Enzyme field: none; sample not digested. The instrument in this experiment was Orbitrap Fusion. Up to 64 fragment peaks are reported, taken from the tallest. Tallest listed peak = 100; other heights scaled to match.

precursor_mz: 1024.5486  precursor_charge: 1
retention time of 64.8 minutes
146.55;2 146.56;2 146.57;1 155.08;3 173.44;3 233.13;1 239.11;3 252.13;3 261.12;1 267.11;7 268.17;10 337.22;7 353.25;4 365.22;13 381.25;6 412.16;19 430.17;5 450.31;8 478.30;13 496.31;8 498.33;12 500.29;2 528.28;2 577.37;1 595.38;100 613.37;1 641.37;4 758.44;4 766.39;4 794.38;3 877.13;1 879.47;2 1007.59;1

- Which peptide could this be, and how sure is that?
  HEYPPGLLV, 99%

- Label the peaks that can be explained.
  {"155.08": "internal-PG", "233.13": "internal-YP-CO", "239.11": "a(2)", "252.13": "internal-PPG", "261.12": "internal-YP", "267.11": "b(2)", "268.17": "internal-PGL", "365.22": "internal-PPGL", "381.25": "internal-PGLL", "430.17": "b(3)", "478.30": "internal-PPGLL", "498.33": "y(5)", "595.38": "y(6)", "758.44": "y(7)", "766.39": "a(7)", "794.38": "b(7)"}

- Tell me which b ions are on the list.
  b2, b3 and b7.

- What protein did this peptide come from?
  Protein orai-3 (ORAI3, Q9BRQ5), residues 88 to 96.